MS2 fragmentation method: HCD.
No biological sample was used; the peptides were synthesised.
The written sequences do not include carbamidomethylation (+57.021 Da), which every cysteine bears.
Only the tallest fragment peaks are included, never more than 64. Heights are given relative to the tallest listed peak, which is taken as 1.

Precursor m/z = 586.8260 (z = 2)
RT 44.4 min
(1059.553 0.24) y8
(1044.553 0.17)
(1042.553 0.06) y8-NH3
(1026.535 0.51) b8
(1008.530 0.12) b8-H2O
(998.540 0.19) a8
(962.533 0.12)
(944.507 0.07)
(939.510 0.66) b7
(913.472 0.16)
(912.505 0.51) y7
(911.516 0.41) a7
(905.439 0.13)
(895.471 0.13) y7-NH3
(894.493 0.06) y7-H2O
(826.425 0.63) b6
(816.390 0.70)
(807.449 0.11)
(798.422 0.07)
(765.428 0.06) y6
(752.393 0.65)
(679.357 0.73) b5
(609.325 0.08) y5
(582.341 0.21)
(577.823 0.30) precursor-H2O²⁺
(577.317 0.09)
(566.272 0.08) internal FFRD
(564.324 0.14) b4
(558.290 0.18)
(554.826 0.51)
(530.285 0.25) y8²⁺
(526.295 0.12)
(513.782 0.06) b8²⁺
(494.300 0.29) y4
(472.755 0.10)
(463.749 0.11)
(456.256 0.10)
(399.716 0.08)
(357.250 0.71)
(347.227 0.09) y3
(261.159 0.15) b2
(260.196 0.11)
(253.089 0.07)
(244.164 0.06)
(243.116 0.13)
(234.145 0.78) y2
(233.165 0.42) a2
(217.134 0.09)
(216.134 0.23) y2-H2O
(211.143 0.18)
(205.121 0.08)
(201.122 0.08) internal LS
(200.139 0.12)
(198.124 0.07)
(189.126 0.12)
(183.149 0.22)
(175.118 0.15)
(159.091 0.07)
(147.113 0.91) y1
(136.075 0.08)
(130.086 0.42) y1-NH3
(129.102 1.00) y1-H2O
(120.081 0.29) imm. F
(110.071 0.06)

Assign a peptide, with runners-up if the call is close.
{"IFFRDFLSK": "99%"}

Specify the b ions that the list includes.
b2, b4, b5, b6, b7 and b8.

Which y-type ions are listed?
y1, y2, y3, y4, y5, y6, y7 and y8.

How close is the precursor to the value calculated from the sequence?
Error -1.3 ppm vs. calculated m/z 586.8268.

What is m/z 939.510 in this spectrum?
The ion at m/z 939.510 is b7, corresponding to the first 7 residues (IFFRDFL), charge 1+.